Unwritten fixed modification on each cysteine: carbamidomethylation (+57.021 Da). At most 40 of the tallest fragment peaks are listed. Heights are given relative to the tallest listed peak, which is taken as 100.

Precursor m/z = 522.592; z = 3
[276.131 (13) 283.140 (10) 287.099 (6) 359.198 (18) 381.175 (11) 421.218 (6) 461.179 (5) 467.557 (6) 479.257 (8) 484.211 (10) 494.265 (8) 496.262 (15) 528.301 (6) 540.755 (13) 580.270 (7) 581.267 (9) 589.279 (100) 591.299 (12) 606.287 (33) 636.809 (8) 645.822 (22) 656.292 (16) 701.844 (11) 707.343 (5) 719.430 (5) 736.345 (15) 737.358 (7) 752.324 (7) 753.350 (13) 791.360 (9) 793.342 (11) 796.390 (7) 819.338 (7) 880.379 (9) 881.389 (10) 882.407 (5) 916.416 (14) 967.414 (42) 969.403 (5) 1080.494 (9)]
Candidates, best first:
#1 FQLPISSHCHPSR: very high
Mods: only the fixed ones
Cleavages seen: 9 of 12
Protein match: Phosphoinositide 3-kinase regulatory subunit 4 (PIK3R4, Q99570)
Species: Homo sapiens
Precursor neutral mass: 1564.754 Da
Peaks accounted for: [(359.198, "y3 +PSR"), (496.262, "y4 +H"), (656.292, "y5 +C"), (793.342, "y6 +H"), (880.379, "y7 +S"), (967.414, "y8 +S"), (484.211, "y8^2"), (1080.494, "y9 +I"), (540.755, "y9^2"), (589.279, "y10^2 +P"), (645.822, "y11^2 +L"), (276.131, "b2 +FQ"), (580.270, "y10-18^2"), (636.809, "y11-18^2")]

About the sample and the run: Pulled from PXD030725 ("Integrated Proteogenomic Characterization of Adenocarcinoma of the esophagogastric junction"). This sample is of Homo sapiens origin. Sample details: material: esophagogastric junction tissue. Peptides were generated by digestion with trypsin. Mass spectrometer used: autoflex.